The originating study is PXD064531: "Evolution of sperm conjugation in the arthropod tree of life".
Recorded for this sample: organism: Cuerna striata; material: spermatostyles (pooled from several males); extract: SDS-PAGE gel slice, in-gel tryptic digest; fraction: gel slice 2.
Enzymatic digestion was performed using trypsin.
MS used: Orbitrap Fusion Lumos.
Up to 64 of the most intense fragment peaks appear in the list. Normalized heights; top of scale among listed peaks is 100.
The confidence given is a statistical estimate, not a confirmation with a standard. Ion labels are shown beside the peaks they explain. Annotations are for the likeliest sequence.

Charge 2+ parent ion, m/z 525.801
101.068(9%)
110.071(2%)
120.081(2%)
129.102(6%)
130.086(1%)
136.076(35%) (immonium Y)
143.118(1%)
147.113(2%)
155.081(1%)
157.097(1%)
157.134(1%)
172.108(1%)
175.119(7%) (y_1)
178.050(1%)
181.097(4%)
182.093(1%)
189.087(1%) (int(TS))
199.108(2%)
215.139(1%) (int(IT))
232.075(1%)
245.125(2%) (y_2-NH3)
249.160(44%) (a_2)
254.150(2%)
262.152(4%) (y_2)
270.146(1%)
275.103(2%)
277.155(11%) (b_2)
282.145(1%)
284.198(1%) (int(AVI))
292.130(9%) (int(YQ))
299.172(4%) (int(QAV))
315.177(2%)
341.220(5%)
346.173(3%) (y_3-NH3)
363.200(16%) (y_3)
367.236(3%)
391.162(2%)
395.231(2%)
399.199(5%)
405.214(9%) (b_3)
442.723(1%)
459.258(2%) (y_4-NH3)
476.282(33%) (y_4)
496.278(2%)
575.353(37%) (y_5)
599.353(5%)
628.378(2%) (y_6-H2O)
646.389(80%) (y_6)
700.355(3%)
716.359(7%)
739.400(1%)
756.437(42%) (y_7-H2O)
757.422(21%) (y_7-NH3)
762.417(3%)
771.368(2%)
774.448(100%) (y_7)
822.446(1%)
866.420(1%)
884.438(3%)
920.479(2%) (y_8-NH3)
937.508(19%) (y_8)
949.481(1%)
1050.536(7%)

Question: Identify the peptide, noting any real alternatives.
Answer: LYQAVITSR
ID confidence: 99%
Other possibilities: nothing close

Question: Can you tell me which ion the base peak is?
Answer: That's y_7 at m/z 774.448, in other words the last 7 residues (QAVITSR), charge 1+.

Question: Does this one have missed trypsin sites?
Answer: Zero missed sites.